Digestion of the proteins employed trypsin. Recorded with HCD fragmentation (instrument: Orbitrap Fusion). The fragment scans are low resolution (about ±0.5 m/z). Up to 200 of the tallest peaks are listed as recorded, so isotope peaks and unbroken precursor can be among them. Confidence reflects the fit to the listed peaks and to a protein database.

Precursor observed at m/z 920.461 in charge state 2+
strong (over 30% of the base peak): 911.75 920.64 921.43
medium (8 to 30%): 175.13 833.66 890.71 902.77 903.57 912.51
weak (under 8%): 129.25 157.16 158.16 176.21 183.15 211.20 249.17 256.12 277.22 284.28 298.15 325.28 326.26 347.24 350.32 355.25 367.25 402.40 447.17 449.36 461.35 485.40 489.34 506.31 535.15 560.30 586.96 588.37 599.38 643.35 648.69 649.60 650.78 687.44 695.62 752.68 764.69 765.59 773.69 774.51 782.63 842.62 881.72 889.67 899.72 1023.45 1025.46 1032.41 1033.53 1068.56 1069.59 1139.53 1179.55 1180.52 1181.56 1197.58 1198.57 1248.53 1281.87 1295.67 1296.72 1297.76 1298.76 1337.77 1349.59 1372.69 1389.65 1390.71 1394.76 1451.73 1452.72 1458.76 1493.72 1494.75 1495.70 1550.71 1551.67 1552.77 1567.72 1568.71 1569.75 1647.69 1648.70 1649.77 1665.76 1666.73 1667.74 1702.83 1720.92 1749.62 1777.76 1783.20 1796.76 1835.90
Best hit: FEPIRPYEFTGRGDR (fairly high)
Mods: none
Chemical formula: C83H122N24O24
Matched intensity: 33%
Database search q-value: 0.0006
Measured neutral mass: 1838.907 Da
Fragment ions: y1+ (175.13) | y13++ (782.63) | b7+ (903.57) | b14+ (1665.76) | b14++ (833.66) | y13-H2O++ (773.69) | precursor-H2O++ (911.75) | b14+ iso1 (1666.73)